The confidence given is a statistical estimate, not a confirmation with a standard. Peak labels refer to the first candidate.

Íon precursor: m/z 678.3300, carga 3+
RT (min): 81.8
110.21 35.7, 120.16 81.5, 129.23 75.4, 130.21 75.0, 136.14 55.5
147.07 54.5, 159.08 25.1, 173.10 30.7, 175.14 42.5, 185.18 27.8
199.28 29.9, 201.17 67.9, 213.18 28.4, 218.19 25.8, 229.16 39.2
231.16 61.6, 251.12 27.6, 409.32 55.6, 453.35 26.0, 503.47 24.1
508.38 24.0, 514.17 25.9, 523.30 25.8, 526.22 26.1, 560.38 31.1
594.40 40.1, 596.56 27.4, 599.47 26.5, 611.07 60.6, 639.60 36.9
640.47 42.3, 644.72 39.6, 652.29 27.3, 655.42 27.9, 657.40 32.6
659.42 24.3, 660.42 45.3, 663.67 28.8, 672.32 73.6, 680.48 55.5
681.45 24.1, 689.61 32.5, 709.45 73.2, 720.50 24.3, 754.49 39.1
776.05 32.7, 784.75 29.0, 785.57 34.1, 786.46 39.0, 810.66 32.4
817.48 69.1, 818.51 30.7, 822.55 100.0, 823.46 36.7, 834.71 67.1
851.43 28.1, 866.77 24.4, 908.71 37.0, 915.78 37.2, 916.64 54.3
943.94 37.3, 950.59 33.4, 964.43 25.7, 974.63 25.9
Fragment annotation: 147.07: y1, 218.19: y2, 680.48: y6, 817.48: y7, 916.64: y8, 596.56: y10++, 689.61: y12++, 822.55: y14++, 915.78: y16++, 611.07: y16+++, 644.72: y17+++, 526.22: b5, 655.42: b6, 720.50: b13++, 784.75: b14++, 834.71: b15++, 129.23: y1-H2O, 185.18: b2-H2O, 508.38: b5-H2O, 599.47: b11-H2O++, 175.14: a2, 672.32: prec-H2O+++, 110.21: immonium H, 120.16: immonium F, 681.45: y6 13C, 818.51: y7 13C
Candidate sequences:
- TTGEHEVSFQVHSEVFAK at M+1, strong
- TTGEHEVSFQ(deam)VHSEVFAK, very weak
The 1 Da shift has two readings: isotope or deamidation.
PTMs: none
Molecular formula: C90H134N24O30
Monoisotopic mass: 2030.9698 Da
Share of listed intensity explained: 45%
Backbone bonds with an ion: 14 of 17
Precursor neutral mass: 2031.968 Da (M+1 peak)
Order taken from the database: G3-E4, V7-S8, F9-Q10

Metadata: Proteolysis: trypsin. For these measurements the instrument was Orbitrap Fusion and fragmentation was done by HCD. The fragment scans are low resolution (about ±0.5 m/z).